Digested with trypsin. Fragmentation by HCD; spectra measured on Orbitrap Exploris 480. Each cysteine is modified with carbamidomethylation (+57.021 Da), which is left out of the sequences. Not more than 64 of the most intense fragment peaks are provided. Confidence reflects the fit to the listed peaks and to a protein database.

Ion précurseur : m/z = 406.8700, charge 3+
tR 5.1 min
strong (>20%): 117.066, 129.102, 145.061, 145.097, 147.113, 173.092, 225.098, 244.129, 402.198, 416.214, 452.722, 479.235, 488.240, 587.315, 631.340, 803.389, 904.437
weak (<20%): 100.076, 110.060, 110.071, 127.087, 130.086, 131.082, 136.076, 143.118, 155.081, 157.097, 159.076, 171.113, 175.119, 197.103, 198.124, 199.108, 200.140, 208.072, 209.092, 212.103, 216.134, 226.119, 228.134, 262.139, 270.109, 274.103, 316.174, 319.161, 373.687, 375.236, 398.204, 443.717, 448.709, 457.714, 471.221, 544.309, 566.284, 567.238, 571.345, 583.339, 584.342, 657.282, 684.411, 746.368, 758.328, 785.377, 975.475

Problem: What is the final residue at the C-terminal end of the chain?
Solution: Lysine [K].

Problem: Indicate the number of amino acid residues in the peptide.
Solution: Residue count: 13.

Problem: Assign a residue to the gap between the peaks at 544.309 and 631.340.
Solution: Observed difference: 87.031. Matching residue: serine (S). Residue mass: 87.032.

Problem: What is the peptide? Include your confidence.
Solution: SGVATGDSKPGDK
Confidence: 99%

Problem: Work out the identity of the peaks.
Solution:
ion	m/z
y1-H2O	129.102
y9^2	452.722
b5	416.214
b9	803.389
y10^2	488.240
internal AT-CO	145.097
b2	145.061
internal AT	173.092
b9^2	402.198
a2	117.066
y6	631.340
b3	244.129
y1	147.113
b11^2	479.235
y9	904.437
internal VA	171.113
y7	746.368
y6^2	316.174
internal GV	157.097
internal VA-CO	143.118
y9-H2O^2	443.717
a3	216.134
y1-NH3	130.086
y10	975.475
internal PG-CO	127.087
b3-H2O	226.119
internal TG	159.076
internal PG	155.081
b5-H2O	398.204
internal GVA	228.134
y2	262.139
y7^2	373.687
y5	544.309
internal TG-CO	131.082
y12^2	566.284
b8-H2O	657.282
b9-H2O	785.377
y3	319.161
internal TGD	274.103
internal PGD	270.109

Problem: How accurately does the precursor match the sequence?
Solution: Calc. m/z 406.8702, error -0.5 ppm.

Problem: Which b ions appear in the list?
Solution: b2, b3, b5, b9 and b11.

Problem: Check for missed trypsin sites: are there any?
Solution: None.